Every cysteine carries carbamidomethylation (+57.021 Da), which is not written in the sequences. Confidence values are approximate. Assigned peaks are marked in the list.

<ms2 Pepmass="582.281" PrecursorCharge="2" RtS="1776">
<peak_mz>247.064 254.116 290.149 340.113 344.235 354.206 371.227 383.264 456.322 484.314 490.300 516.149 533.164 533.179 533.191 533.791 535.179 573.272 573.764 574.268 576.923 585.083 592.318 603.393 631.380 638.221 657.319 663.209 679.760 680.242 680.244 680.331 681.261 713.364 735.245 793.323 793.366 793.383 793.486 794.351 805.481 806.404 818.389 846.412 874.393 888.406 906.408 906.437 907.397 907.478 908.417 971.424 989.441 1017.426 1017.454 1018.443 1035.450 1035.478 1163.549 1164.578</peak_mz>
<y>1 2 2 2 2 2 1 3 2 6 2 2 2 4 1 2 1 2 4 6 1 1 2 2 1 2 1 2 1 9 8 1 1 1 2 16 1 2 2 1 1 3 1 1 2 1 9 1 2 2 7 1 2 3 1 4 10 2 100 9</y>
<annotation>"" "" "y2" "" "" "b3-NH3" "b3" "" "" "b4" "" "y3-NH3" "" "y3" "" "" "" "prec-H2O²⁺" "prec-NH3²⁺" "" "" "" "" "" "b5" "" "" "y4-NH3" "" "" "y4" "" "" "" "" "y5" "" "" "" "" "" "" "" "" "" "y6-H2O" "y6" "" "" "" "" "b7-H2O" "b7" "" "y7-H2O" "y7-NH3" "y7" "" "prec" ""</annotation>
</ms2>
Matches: {"KEILFY[Phospho]DR": "firm"}
Chemical formula: C51H79N12O17P; Theoretical neutral mass: 1162.5424 Da; Cleavages seen: 7 of 7; Protein: RNA cytosine C(5)-methyltransferase NSUN2 (NSUN2, Q08J23); Residues: 257-264; Protein's organism: Homo sapiens

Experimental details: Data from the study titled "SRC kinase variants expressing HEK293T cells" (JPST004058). Sample source (organism): Homo sapiens. Sample details: strain: HEK293T; material: cell lysate; extract: TiO2 phosphopeptide enrichment. Cleavage enzyme: trypsin.